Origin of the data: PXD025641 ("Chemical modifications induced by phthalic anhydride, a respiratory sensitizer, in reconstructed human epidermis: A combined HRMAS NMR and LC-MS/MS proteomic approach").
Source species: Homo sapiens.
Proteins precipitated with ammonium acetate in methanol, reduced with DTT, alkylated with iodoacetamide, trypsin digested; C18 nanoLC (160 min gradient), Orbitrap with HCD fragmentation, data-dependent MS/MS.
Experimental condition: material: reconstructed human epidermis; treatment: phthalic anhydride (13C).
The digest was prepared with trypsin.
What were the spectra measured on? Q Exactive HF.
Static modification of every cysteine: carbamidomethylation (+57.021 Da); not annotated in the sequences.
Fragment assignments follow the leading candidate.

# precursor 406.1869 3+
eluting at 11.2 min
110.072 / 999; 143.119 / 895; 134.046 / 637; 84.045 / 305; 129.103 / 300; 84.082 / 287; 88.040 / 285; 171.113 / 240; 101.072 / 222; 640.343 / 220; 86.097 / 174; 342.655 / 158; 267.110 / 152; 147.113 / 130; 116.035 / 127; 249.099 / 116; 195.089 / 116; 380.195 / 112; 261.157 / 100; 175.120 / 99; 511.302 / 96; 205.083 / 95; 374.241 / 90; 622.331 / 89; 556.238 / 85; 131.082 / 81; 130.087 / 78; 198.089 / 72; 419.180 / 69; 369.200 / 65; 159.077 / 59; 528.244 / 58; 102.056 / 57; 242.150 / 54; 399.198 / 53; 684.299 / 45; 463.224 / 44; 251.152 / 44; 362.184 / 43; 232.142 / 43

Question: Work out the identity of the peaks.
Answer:
Q-NH3 immonium 84.045
L/I immonium 86.097
D immonium 88.040
Q immonium 101.072
H immonium 110.072
y1-H2O 116.035
y1 134.046
b2 195.089
y2 205.083
b6++ 342.655
b7++ 399.198
b4 419.180
b8++ 463.224
a5 528.244
b5 556.238
b6 684.299

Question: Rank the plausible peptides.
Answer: HGSHHQLQSAD
Estimated confidence: 99%